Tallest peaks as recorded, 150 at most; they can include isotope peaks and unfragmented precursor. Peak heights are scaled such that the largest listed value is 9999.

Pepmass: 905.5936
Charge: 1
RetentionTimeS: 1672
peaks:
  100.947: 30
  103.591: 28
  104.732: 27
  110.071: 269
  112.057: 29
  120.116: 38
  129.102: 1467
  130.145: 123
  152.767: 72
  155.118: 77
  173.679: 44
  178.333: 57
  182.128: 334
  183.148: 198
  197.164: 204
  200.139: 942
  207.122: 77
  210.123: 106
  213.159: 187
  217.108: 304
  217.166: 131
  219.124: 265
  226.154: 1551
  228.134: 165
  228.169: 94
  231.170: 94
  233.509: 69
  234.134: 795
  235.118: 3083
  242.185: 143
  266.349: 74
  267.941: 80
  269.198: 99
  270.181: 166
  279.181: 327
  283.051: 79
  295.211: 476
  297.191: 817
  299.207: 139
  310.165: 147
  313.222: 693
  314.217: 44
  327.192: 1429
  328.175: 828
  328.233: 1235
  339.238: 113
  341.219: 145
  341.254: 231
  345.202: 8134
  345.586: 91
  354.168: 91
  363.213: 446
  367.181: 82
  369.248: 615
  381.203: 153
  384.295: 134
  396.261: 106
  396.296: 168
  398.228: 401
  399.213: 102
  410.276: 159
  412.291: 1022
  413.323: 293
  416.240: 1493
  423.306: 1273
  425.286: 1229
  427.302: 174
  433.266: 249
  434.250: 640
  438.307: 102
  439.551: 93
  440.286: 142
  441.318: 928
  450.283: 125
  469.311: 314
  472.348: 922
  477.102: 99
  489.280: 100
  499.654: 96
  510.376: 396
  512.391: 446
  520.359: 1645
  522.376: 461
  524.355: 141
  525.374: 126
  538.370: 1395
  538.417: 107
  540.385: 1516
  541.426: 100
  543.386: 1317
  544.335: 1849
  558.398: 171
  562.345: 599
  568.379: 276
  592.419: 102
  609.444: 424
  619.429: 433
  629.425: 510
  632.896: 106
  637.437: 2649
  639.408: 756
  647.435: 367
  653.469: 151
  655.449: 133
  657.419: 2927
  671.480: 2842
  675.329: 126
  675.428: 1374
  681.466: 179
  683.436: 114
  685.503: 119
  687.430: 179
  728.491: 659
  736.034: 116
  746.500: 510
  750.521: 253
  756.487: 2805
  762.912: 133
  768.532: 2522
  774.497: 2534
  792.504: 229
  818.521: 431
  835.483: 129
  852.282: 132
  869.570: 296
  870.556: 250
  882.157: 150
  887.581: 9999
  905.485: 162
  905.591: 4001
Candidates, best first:
1. HPKAKLVL | confident, 99%
PTMs: none
Calculated monoisotopic mass: 904.5858 Da
Error: +0.6 ppm
Bonds covered: 7 of 7
Organism: Homo sapiens
Matched peaks:
887.581 prec-H2O
905.591 prec
235.118 b2
657.419 b6-H2O
671.480 y6
756.487 b7-H2O
637.437 int PKAKLV
774.497 b7
768.532 y7
544.335 b5-H2O
226.154 int PK
416.240 b4-H2O
538.370 int PKAKL
675.428 b6
543.386 y5
328.233 int KAK
425.286 int PKAK
412.291 int AKLV
200.139 int KA
441.318 int KAKL
472.348 y4
297.191 int PKA
313.222 int AKL
434.250 b4
562.345 b5
746.500 a7
363.213 b3
647.435 a6
110.071 H immonium
341.254 int KLV
213.159 y2-H2O
242.185 int KL
231.170 y2
207.122 a2

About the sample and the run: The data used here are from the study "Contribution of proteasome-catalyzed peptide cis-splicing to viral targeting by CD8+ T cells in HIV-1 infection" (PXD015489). Species sampled: Homo sapiens. Experimental condition: strain: C8166; material: T cell line cells; treatment: HIV-1 IIIB infection; extract: HLA class I-bound peptides (W6/32 immunoprecipitation). No protease step here; the peptides were measured undigested. MS/MS acquired on Orbitrap Fusion Lumos.